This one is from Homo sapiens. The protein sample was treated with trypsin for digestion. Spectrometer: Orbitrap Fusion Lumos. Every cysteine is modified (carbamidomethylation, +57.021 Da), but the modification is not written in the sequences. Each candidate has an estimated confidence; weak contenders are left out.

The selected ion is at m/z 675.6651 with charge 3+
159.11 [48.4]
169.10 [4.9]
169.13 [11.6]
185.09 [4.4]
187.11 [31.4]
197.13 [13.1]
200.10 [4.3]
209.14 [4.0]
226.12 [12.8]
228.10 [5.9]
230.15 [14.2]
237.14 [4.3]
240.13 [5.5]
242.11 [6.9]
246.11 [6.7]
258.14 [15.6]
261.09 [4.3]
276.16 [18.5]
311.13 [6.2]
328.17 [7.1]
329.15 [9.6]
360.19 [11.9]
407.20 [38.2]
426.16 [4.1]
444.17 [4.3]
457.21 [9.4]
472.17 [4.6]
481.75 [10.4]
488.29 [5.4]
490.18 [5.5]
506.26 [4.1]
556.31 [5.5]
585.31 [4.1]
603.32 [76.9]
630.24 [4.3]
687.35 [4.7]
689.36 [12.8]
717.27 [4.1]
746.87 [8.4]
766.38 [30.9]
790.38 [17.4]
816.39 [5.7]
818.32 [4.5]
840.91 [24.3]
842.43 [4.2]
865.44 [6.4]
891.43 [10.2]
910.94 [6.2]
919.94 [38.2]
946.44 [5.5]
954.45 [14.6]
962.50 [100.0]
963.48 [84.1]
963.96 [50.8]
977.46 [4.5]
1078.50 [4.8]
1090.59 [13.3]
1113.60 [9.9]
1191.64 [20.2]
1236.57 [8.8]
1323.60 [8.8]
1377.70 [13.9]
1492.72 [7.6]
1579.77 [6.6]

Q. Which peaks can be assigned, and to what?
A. 276.16 is y2 | 407.20 is y3 | 506.26 is y4 | 603.32 is y5 | 766.38 is y6 | 865.44 is y7 | 962.50 is y8 | 481.75 is y8^2 | 1090.59 is y9 | 1191.64 is y10 | 1377.70 is y12 | 689.36 is y12^2 | 1492.72 is y13 | 746.87 is y13^2 | 1579.77 is y14 | 790.38 is y14^2 | 840.91 is y15^2 | 891.43 is y16^2 | 919.94 is y17^2 | 187.11 is b2 | 258.14 is y2-18 | 585.31 is y5-18 | 910.94 is y17-18^2 | 954.45 is y18-18^2 | 169.10 is b2-18 | 226.12 is b3-18 | 159.11 is a2 | 169.13 is int(PV-28) | 197.13 is int(PV) | 228.10 is int(SGT-18) | 230.15 is int(TK) | 246.11 is int(SGT) | 261.09 is int(ME) | 328.17 is int(PVM) | 360.19 is int(PVY) | 457.21 is int(PVME) | 488.29 is int(KPVY) | 556.31 is int(PVYPV) | 687.35 is int(PVYPVM)

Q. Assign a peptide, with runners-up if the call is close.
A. VSGTTSN[+0.9840]GETKPVYPVMEK
Conf.: 0.99
Not ruled out: -

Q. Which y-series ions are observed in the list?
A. y2, y3, y4, y5, y6, y7, y8, y9, y10, y12, y13, y14, y15, y16 and y17.

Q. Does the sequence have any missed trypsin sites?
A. Zero.

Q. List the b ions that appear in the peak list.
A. b2.